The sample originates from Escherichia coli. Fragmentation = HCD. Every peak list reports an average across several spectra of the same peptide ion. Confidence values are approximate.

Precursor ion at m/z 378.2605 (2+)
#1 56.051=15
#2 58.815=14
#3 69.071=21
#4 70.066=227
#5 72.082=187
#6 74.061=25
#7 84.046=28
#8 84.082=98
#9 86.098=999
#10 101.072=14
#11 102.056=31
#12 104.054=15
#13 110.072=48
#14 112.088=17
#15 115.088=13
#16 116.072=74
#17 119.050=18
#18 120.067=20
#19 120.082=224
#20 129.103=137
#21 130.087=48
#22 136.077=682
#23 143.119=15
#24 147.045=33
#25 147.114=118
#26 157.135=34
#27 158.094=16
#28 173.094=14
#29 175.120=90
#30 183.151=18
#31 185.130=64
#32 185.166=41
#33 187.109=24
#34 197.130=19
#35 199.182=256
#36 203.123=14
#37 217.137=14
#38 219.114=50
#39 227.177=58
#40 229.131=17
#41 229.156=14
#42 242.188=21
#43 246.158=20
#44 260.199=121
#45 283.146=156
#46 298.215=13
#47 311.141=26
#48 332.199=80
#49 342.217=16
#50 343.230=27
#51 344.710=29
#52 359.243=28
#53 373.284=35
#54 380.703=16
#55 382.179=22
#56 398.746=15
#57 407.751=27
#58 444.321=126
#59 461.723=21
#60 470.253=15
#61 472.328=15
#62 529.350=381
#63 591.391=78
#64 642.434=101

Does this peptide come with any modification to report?
None to report.

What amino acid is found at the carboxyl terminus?
That is arginine (R).

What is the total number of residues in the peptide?
Residues: 7.

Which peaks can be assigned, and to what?
86.098 = imm L/I; 529.350 = y5; 199.182 = a2; 642.434 = y6; 175.120 = y1; 227.177 = b2; 359.243 = y3; 246.158 = y2; 229.131 = y2-17; 112.088 = imm R-17; 158.094 = y1-17; 342.217 = y3-17; 472.328 = y4; 298.215 = int. LLA

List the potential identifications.
1) ILGLLAR (confident)

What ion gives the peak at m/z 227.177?
Peak m/z 227.177 -> b2: the first 2 residues (IL), charge 1+.

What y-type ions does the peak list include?
y1, y2, y3, y4, y5 and y6.

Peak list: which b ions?
b2.

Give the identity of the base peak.
m/z 86.098 is identified as imm L/I, representing the immonium ion of leucine or isoleucine.